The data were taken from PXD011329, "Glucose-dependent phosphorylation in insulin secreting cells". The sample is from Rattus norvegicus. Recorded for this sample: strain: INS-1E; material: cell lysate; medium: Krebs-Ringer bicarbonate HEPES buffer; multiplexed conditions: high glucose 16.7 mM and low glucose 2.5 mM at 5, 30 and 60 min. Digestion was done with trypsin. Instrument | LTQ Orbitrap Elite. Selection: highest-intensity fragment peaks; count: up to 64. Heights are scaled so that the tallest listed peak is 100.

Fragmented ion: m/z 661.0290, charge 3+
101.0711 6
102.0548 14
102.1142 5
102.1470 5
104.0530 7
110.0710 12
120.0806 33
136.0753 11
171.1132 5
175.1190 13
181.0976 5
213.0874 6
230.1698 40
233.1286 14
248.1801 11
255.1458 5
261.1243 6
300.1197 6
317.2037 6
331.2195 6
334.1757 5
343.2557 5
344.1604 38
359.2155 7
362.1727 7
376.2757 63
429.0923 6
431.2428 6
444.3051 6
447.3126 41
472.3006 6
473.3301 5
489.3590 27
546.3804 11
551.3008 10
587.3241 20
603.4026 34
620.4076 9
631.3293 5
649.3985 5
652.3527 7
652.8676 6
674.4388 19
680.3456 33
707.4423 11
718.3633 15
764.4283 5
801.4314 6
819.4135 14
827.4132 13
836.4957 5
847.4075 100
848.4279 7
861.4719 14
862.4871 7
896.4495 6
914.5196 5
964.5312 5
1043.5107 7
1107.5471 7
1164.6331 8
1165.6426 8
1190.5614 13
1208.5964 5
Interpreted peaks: 847.41: b5 | 376.28: y1 | 447.31: y2 | 230.17: whole tag | 344.16: internal PYT-H2O | 603.40: y4 | 587.32: b3 | 674.44: y5 | 718.36: b4 | 819.41: a5 | 102.05: immonium E | 233.13: internal PY-CO | 1190.56: b8-H2O | 136.08: immonium Y | 546.38: y3 | 362.17: internal PYT | 359.22: b1 | 104.05: immonium M | 331.22: a1 | 444.31: a2 | 261.12: internal PY | 472.30: b2 | 171.11: internal VA
Match: [+229.1629]-ELDMEPYTVAGVAK[+229.1629]
Posterior probability: 99%
Precursor mass error: +0.4 ppm | Intensity explained: 58% | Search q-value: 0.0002 | Protein match: ubiquitinyl hydrolase 1 (Usp9x, A0A0G2K2C7) | Protein positions: 1826-1839 | Stretches of unproven order: P6-V9